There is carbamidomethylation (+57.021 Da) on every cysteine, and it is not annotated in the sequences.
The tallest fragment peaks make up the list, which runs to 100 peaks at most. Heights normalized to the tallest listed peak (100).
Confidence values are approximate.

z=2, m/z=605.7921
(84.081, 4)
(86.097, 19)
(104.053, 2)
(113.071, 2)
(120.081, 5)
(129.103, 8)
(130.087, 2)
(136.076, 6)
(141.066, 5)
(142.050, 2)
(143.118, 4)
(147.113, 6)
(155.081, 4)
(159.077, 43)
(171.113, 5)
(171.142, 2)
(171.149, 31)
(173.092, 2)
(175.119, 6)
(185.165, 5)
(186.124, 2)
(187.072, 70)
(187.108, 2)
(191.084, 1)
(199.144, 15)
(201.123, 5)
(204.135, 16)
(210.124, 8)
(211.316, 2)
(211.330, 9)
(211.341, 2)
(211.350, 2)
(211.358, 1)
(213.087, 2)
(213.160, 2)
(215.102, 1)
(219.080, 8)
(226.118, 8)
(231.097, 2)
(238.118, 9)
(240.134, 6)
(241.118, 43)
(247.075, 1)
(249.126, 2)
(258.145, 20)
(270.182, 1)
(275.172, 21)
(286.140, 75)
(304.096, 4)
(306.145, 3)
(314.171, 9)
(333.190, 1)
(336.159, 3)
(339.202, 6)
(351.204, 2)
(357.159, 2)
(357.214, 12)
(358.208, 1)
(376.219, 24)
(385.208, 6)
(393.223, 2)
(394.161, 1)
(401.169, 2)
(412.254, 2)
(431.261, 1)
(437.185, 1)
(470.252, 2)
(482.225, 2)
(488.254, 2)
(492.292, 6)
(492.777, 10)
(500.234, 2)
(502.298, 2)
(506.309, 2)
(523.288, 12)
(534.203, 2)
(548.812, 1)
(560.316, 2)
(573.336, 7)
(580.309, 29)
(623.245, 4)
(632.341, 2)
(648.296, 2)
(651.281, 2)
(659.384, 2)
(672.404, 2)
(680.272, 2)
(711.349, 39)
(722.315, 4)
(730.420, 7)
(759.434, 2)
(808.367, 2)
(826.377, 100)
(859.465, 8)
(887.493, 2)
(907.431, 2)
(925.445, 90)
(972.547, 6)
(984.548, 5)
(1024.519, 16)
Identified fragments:
m/z 147.11: y1+
m/z 204.14: y2+
m/z 275.17: y3+
m/z 376.22: y4+
m/z 523.29: y5+
m/z 580.31: y6+
m/z 711.35: y7+
m/z 826.38: y8+
m/z 925.45: y9+
m/z 1024.52: y10+
m/z 187.07: b2+
m/z 286.14: b3+
m/z 385.21: b4+
m/z 500.23: b5+
m/z 129.10: y1-H2O+
m/z 130.09: y1-NH3+
m/z 186.12: y2-H2O+
m/z 187.11: y2-NH3+
m/z 358.21: y4-H2O+
m/z 808.37: y8-H2O+
m/z 907.43: y9-H2O+
m/z 482.23: b5-H2O+
m/z 159.08: a2+
m/z 258.15: a3+
m/z 357.21: a4+
m/z 143.12: int. AV-CO
m/z 155.08: int. TA-H2O
m/z 171.11: int. AV
m/z 171.15: int. VV-CO
m/z 173.09: int. TA
m/z 199.14: int. VV
m/z 215.10: int. VD
m/z 219.08: int. DM-CO
m/z 247.08: int. DM
m/z 270.18: int. AVV
m/z 304.10: int. DMG
m/z 306.15: int. GFT
m/z 314.17: int. VVD
m/z 437.19: int. MGFT
m/z 84.08: K-NH3 immonium
m/z 104.05: M immonium
m/z 120.08: F immonium
Plausible peptides: {"N[Deamidated]AVVDMGFTAGK": "confident, 98%"}
Chemical formula: C52H83N13O18S | Precursor mass error: -0.3 ppm | Intensity explained: 73% | Bond coverage: 10 of 11 | Species: Synechocystis sp. | Precursor neutral mass: 1209.570 Da

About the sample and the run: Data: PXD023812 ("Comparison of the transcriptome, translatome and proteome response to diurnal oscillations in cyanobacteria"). Organism of origin: Synechocystis sp. PCC 6803 substr. GT-I. The sample: strain: PCC 6803 substrain GT-I; material: cells; medium: BG-11; setting: turbidostat photobioreactor, artificial day-night light regime, 7% CO2. enzyme=trypsin. The instrument was Q Exactive HF, and the fragmentation method was HCD.